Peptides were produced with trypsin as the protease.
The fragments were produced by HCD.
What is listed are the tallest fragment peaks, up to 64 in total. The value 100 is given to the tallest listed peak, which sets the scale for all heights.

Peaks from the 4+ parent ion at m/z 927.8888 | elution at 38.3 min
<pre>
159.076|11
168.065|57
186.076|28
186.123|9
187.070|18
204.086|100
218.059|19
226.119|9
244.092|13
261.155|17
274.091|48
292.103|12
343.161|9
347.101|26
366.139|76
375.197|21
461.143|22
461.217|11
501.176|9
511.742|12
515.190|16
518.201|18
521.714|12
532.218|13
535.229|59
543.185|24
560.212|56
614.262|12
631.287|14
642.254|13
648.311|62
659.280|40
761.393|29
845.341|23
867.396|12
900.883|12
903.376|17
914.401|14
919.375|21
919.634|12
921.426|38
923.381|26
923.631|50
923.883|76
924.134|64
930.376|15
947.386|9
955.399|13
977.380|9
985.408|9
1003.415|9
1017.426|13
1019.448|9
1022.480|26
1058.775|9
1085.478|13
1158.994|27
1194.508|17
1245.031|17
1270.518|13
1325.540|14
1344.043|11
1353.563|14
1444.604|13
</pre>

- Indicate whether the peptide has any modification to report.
  Yes. The peptide carries the following: carbamidomethylation on C1, carbamidomethylation on C12, oxidation on M15, carbamidomethylation on C23, carbamidomethylation on C26 and carbamidomethylation on C29.

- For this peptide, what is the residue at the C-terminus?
  It is lysine (K).

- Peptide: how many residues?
  Residue count: 32.

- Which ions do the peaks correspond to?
  261.155 [y2] | 375.197 [y3] | 535.229 [y4] | 648.311 [y5] | 761.393 [y6] | 921.426 [y7] | 461.217 [y7^2] | 1022.480 [y8] | 511.742 [y8^2] | 1444.604 [y11] | 914.401 [y14^2] | 1085.478 [y17^2] | 1158.994 [y18^2] | 1194.508 [y19^2] | 1245.031 [y20^2] | 1353.563 [y22^2] | 955.399 [y24^3] | 1017.426 [y26^3] | 218.059 [b2] | 347.101 [b3] | 461.143 [b4] | 560.212 [b5] | 659.280 [b6] | 845.341 [b8] | 1003.415 [b10] | 1344.043 [b24^2] | 518.201 [y4-NH3] | 631.287 [y5-NH3] | 1019.448 [y16-NH3^2] | 543.185 [b5-NH3] | 642.254 [b6-NH3] | 985.408 [b10-H2O] | 532.218 [a5] | 923.381 [precursor-H2O^4] | 923.631 [precursor-NH3^4] | 159.076 [int. GT] | 187.070 [int. GE] | 244.092 [int. EN] | 343.161 [int. ENV] | 923.883 [precursor-NH3^4 iso1] | 924.134 [precursor-NH3^4 iso2]

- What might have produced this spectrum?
  - C[Carbamidomethyl]GENVVGEGTGC[Carbamidomethyl]TAM[Oxidation]DQVFHVDC[Carbamidomethyl]FTC[Carbamidomethyl]IIC[Carbamidomethyl]NNK | 99%

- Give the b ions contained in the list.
  b2, b3, b4, b5, b6, b8, b10 and b24.

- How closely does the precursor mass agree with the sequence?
  The error is +0.5 ppm relative to the theoretical m/z of 927.8883.